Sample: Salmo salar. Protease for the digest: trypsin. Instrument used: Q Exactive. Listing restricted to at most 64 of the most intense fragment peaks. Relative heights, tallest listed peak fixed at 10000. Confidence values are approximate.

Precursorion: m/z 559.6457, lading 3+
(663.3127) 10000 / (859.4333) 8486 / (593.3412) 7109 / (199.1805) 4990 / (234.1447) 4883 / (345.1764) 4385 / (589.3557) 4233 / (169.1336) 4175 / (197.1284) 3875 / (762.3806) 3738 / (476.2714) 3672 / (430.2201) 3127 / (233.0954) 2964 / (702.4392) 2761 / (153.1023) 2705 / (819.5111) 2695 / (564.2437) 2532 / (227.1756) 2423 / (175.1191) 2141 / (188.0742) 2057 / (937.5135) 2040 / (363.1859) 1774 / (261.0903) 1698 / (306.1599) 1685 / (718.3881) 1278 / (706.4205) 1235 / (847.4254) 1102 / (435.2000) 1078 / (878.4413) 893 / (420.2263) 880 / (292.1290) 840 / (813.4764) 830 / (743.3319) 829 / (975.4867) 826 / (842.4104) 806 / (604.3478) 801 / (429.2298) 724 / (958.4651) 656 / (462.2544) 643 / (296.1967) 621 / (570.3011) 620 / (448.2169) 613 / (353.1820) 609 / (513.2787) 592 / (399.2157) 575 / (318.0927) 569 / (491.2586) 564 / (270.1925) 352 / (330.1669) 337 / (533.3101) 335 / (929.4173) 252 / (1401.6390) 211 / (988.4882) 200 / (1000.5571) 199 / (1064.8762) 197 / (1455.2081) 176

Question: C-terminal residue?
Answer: K, lysine.

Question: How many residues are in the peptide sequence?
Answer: A total of 15 residues.

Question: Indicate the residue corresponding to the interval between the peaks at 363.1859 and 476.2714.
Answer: Observed difference: 113.0855. Matching residue: leucine or isoleucine (L/I). Residue mass: 113.0841.

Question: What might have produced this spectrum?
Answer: LKAGYANEQLLIESK (confidence 99%)

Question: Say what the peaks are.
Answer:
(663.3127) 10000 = ? / (859.4333) 8486 = ? / (593.3412) 7109 = ? / (199.1805) 4990 = ? / (234.1447) 4883 = y2 / (345.1764) 4385 = y3-H2O / (589.3557) 4233 = y5 / (169.1336) 4175 = ? / (197.1284) 3875 = ? / (762.3806) 3738 = ? / (476.2714) 3672 = y4 / (430.2201) 3127 = ? / (233.0954) 2964 = ? / (702.4392) 2761 = y6 / (153.1023) 2705 = ? / (819.5111) 2695 = ? / (564.2437) 2532 = ? / (227.1756) 2423 = ? / (175.1191) 2141 = ? / (188.0742) 2057 = ? / (937.5135) 2040 = ? / (363.1859) 1774 = y3 / (261.0903) 1698 = ? / (306.1599) 1685 = ? / (718.3881) 1278 = b7 / (706.4205) 1235 = ? / (847.4254) 1102 = b8 / (435.2000) 1078 = ? / (878.4413) 893 = ? / (420.2263) 880 = int KAGY / (292.1290) 840 = int AGY / (813.4764) 830 = y7-NH3 / (743.3319) 829 = ? / (975.4867) 826 = b9 / (842.4104) 806 = ? / (604.3478) 801 = b6 / (429.2298) 724 = ? / (958.4651) 656 = b9-NH3 / (462.2544) 643 = ? / (296.1967) 621 = b3-NH3 / (570.3011) 620 = ? / (448.2169) 613 = ? / (353.1820) 609 = ? / (513.2787) 592 = ? / (399.2157) 575 = ? / (318.0927) 569 = ? / (491.2586) 564 = ? / (270.1925) 352 = ? / (330.1669) 337 = int IES / (533.3101) 335 = b5 / (929.4173) 252 = ? / (1401.6390) 211 = ? / (988.4882) 200 = ? / (1000.5571) 199 = ? / (1064.8762) 197 = ? / (1455.2081) 176 = ?

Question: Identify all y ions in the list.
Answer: y2, y3, y4, y5 and y6.

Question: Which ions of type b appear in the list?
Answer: b5, b6, b7, b8 and b9.

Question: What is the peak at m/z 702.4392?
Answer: Ion y6 is the peak at m/z 702.4392: the last 6 residues (LLIESK), charge 1+.